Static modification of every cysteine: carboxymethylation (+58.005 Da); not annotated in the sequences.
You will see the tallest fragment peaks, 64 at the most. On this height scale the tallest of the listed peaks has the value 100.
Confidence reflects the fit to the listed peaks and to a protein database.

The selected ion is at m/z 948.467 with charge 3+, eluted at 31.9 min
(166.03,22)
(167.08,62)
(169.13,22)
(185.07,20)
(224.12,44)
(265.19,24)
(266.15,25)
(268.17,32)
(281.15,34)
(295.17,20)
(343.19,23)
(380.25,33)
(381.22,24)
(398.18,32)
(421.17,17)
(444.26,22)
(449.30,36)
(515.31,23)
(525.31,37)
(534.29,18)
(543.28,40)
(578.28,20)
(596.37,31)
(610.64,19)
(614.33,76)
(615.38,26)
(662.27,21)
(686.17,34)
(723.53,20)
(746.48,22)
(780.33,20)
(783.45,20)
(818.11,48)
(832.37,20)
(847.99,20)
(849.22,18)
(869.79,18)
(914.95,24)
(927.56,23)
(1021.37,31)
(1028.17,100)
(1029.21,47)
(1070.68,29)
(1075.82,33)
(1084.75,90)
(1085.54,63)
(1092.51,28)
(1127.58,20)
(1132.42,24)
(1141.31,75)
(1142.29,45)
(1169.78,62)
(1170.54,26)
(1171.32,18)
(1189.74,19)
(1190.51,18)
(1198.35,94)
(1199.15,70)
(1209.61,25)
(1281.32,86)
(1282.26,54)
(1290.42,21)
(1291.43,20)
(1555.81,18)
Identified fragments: y1 166.03, y2 265.19, y4 449.30, y12 1209.61, b3 343.19, b4 444.26, b5 543.28, b6 614.33, b15++ 818.11, b16+++ 578.28, b17++ 914.95, b17+++ 610.64, b19++ 1028.17, b20++ 1084.75, b20+++ 723.53, b21++ 1141.31, b22++ 1169.78, b23++ 1198.35, b25++ 1290.42, b5-H2O 525.31, b6-H2O 596.37, b25-H2O++ 1281.32, a5 515.31, b8-H2O or b22+++ 780.33, b6 isotope 615.38
Call: VDKTVAPSTCSKPTCPPPELLGGPSVF
Estimated confidence: 99%
Modifications: only the fixed ones | Monoisotopic mass: 2842.3769 Da | Backbone bonds with an ion: 14 of 26 | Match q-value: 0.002 | Neutral mass: 2842.379 Da | Order not shown by the fragments: V1-K3, P7-C15, P18-E19, P24-S25

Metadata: The protease used was trypsin. Instrument and fragmentation method: Orbitrap Fusion Lumos, HCD. Fragment masses are of low resolution, good to about 0.5 m/z.